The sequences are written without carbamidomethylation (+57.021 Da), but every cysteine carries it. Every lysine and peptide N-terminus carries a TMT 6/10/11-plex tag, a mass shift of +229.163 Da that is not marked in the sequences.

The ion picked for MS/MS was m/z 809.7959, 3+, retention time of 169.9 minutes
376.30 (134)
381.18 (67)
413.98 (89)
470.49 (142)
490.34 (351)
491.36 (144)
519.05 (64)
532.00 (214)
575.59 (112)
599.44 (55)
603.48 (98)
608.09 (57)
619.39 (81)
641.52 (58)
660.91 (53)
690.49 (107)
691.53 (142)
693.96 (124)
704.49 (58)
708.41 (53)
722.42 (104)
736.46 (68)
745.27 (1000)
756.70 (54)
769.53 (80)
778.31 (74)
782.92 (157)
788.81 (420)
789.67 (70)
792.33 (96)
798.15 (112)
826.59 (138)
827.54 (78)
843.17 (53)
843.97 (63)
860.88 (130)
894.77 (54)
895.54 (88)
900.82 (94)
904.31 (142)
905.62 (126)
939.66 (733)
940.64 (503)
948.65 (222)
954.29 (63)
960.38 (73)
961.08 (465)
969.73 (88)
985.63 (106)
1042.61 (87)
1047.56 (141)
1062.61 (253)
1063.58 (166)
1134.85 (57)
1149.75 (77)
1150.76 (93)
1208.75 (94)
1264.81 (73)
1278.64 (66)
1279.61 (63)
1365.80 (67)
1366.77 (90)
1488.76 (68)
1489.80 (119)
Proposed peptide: QAVLGAGLPIS(fo)TPCTTINK (confidence 0.75) / QAVLGAGLPIST(fo)PCTTINK (confidence 0.15)
From protein: Acetyl-CoA acetyltransferase, mitochondrial (ACAT1, P24752); Location: 106-124; Measured neutral mass: 2426.366 Da
Peak labels under the best match: 376.30 = y1, 413.98 = b7++, 470.49 = b8++, 490.34 = y2, 491.36 = y2 13C, 519.05 = b9++, 532.00 = y7++, 575.59 = b10++, 603.48 = y3, 641.52 = b4, 704.49 = y4, 745.27 = y11++, 769.53 = b6, 826.59 = b7, 827.54 = b7 13C, 904.31 = b16-H2O++, 939.66 = b8, 940.64 = b8 13C, 969.73 = b17++, 1062.61 = y7, 1063.58 = y7 13C, 1149.75 = b10, 1264.81 = b11, 1278.64 = y9, 1279.61 = y9 13C, 1365.80 = b12, 1488.76 = y11

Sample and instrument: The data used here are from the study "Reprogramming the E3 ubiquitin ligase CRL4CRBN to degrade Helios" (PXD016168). Sample from Homo sapiens. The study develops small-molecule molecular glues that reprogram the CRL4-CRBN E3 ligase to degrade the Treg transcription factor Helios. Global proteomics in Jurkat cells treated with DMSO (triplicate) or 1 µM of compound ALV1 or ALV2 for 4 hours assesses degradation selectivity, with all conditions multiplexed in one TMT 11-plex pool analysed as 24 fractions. The sample: run type: fraction series; strain: Jurkat; material: cells; health: T-cell acute lymphoblastic leukemia cell line; time: 4 hours; tmt channels: vehicle (DMSO) x3, ALV1 1 µM, ALV2 1 µM; fraction: 7. Proteins were subjected to digestion with trypsin. Measured on Orbitrap Fusion Lumos (CID). Fragments were measured at unit resolution, so match them within 0.5 m/z.